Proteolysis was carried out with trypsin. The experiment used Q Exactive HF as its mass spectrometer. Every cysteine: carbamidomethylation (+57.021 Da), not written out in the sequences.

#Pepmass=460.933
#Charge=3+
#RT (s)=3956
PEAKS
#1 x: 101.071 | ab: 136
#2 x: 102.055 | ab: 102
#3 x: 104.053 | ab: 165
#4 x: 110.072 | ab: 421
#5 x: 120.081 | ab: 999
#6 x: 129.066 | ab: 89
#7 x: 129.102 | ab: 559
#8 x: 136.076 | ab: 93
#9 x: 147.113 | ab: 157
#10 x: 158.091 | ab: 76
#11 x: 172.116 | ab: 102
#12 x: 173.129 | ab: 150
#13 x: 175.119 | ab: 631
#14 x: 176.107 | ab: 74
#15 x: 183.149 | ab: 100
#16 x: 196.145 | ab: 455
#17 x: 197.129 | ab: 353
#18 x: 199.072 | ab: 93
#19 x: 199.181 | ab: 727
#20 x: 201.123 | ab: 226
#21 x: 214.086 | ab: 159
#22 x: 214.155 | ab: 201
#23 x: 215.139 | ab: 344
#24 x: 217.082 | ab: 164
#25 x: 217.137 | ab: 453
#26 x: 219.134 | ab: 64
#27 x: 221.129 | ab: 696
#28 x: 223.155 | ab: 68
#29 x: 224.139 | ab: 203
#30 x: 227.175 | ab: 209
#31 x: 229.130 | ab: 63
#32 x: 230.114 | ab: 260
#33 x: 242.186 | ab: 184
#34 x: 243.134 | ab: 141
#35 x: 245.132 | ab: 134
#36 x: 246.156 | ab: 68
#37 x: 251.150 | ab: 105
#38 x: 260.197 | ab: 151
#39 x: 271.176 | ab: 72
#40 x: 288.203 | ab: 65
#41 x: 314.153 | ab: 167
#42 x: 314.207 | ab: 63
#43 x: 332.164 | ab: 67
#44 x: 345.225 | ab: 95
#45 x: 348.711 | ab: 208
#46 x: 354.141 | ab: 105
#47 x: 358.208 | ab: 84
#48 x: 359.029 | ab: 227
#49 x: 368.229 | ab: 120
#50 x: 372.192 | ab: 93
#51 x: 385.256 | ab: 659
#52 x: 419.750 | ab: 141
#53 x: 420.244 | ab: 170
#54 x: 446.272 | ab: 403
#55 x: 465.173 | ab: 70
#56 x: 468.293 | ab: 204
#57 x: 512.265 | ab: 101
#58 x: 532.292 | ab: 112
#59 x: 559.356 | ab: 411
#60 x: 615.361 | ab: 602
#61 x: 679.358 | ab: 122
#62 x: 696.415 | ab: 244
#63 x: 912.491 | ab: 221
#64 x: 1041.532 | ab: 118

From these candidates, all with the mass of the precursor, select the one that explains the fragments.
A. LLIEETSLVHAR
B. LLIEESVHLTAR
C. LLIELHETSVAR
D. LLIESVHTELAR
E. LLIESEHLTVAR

(E)
Matched ions (b and y): 5 for A, 7 for B, 6 for C, 5 for D and 10 for E.

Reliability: 99%
Annotation: Imm-E (102.06); Imm-H (110.07); y1-NH3 (158.09); y1 (175.12); a2 (199.18); b2 (227.18); y2-NH3 (229.13); y2 (246.16); y5-H2O^2 (271.18); LTV internal (314.21); y3 (345.23); y6^2 (348.71); SEH internal (354.14); y4 (446.27); y9-H2O^2 (512.27); y5 (559.36); y6 (696.42); y8 (912.49); y9 (1041.53)